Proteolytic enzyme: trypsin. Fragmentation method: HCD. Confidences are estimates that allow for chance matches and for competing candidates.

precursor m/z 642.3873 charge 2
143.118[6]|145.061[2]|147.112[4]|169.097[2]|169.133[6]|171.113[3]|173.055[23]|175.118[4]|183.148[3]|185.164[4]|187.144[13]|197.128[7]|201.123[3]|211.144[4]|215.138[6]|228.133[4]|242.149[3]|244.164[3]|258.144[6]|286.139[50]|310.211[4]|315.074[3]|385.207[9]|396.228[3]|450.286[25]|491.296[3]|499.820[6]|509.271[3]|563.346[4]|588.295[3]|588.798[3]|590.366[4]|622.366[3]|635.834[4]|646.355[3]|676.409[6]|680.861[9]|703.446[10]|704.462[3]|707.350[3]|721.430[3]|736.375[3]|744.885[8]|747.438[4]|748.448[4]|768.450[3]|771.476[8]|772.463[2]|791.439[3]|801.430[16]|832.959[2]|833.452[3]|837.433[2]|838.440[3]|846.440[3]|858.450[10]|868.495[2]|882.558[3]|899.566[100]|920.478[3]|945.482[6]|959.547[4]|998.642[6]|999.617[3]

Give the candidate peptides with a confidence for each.
- (+43.01)-EIVPVLVSTRK	99%

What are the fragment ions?
- y(1), 147.11
- y(4), 491.30
- y(5), 590.37
- y(6), 703.45
- y(8), 899.57
- y(8)++, 450.29
- y(9), 998.64
- y(9)++, 499.82
- b(1), 173.06
- b(2), 286.14
- b(3), 385.21
- a(1), 145.06
- a(2), 258.14
- VP-CO internal, 169.13
- VP internal, 197.13
- IVP internal, 310.21